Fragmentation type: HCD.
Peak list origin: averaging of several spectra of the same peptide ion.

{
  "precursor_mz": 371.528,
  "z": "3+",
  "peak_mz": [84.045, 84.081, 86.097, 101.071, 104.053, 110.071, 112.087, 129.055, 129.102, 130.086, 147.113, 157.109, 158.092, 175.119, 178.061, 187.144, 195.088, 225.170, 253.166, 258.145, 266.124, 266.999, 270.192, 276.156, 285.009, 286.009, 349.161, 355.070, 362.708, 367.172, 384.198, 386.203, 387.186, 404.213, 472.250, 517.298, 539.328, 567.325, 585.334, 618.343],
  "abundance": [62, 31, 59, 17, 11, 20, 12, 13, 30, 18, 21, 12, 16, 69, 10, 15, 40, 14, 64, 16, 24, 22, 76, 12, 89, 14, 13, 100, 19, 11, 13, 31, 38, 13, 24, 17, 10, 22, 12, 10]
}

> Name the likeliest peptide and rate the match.
GHATQTLQEK (prob. 99%)

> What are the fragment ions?
| m/z | ion |
|---|---|
| 84.05 | immonium E-H2O |
| 84.08 | immonium K-NH3 |
| 86.10 | immonium L/I |
| 101.07 | immonium Q |
| 110.07 | immonium H |
| 129.10 | y1-H2O |
| 130.09 | y1-NH3 |
| 147.11 | y1 |
| 195.09 | b2 |
| 258.15 | y2-H2O |
| 266.12 | b3 |
| 276.16 | y2 |
| 349.16 | b4-H2O |
| 367.17 | b4 |
| 386.20 | y3-H2O |
| 387.19 | y3-NH3 |
| 404.21 | y3 |
| 517.30 | y4 |
| 618.34 | y5 |

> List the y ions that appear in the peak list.
y1, y2, y3, y4 and y5.

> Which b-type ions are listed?
b2, b3 and b4.

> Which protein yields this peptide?
Gamma-glutamyl-gamma-aminobutyrate hydrolase PuuD (puuD, P76038), residues 21 to 30.